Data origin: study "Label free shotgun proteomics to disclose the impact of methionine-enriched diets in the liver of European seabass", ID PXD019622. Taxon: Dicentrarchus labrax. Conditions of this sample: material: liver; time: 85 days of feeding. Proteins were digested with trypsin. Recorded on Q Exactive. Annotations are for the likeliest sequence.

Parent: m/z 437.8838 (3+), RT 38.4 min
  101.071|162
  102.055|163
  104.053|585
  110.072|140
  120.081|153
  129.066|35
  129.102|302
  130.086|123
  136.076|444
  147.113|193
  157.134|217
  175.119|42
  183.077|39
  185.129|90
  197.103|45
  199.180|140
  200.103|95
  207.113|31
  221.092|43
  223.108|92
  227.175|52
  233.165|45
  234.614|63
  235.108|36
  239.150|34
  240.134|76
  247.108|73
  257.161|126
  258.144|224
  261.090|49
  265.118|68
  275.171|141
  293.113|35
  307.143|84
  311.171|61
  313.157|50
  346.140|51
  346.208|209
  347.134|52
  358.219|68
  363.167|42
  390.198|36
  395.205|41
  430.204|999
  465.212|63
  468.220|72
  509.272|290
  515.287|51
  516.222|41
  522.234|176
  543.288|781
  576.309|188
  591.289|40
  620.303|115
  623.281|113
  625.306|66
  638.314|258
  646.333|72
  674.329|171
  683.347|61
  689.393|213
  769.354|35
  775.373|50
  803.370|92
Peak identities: 147.11 (y1); 275.17 (y2); 346.21 (y3); 509.27 (y4); 638.31 (y5); 769.35 (y6); 430.20 (b4); 543.29 (b5); 674.33 (b6); 803.37 (b7); 129.10 (y1-H2O); 130.09 (y1-NH3); 257.16 (y2-H2O); 258.14 (y2-NH3); 620.30 (y5-H2O); 197.10 (b2-NH3); 646.33 (a6); 775.37 (a7); 200.10 (internal AQ); 207.11 (internal YA-CO); 235.11 (internal YA); 261.09 (internal ME); 265.12 (internal EY-CO); 293.11 (internal EY); 363.17 (internal YAQ); 101.07 (imm Q); 102.06 (imm E); 104.05 (imm M); 136.08 (imm Y)
Best hit: GRTDLMEYAQK (confidence 99%)
Mods: none
Calculated monoisotopic mass: 1310.6289 Da
Error: +0.5 ppm
Explained intensity: 67%
Cleavages seen: 7 of 10
Order taken from the database: G1-D4